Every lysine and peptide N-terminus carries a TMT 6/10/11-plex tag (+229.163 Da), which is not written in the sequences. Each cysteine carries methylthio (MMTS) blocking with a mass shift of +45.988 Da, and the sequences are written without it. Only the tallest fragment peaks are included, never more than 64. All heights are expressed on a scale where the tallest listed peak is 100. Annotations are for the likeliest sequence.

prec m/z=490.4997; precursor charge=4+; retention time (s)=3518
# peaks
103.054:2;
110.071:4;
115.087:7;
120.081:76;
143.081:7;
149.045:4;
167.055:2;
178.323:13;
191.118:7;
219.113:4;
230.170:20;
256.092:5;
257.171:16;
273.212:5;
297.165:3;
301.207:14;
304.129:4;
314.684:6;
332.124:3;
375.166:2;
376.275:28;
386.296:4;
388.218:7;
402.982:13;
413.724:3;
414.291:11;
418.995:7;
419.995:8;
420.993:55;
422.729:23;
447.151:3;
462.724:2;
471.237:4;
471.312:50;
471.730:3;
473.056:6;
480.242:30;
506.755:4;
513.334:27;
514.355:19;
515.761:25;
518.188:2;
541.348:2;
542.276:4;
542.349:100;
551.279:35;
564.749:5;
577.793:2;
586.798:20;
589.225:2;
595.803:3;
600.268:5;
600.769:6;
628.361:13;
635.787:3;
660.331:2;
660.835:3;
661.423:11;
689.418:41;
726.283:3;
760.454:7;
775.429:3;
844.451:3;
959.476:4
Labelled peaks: 376.275 [y1 +K] | 513.334 [y2 +H] | 257.171 [y2(2+)] | 628.361 [y3 +D] | 314.684 [y3(2+)] | 775.429 [y4 +F] | 388.218 [y4(2+)] | 564.749 [y7(2+) +ADS[+79.9663]] | 600.268 [y8(2+) +A] | 635.787 [y9(2+) +A] | 301.207 [b1 +A] | 414.291 [b2 +I] | 471.312 [b3 +G] | 542.349 [b4 +A] | 689.418 [b5 +F] | 760.454 [b6 +A] | 844.451 [y5-98] | 422.729 [y5-98(2+)] | 959.476 [y6-98] | 480.242 [y6-98(2+)] | 515.761 [y7-98(2+)] | 551.279 [y8-98(2+)] | 586.798 [y9-98(2+)] | 660.331 [y10-98(2+)] | 273.212 [a1] | 386.296 [a2] | 514.355 [a4] | 661.423 [a5] | 115.087 [internal-AA-28] | 143.081 [internal-AA] | 191.118 [internal-AF-28] | 219.113 [internal-AF] | 110.071 [imm(H)] | 120.081 [imm(F)] | 230.170 [intact tag] | 600.769 [y8(2+) M+1] | 660.835 [y10-98(2+) M+1]
ID: AIGAFAAADS[+79.9663]FDHK
Confidence: firm
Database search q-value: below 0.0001 | Source protein: Parvalbumin alpha (Pvalb, P32848) | Position in protein: 15-28 | Protein's organism: Mus musculus | Residues whose order the peaks leave open: A8-S10

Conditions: Sample origin: Mus musculus. Experimental condition: strain: C57BL/6J; material: quadriceps muscle; extract: TiO2 phosphopeptide enrichment (acetyl-lysine flow-through); sex: male; mixed groups: young, aged, aged + Corylin, pooled reference. Peptides were produced with trypsin as the protease. Recorded on Orbitrap Fusion Lumos.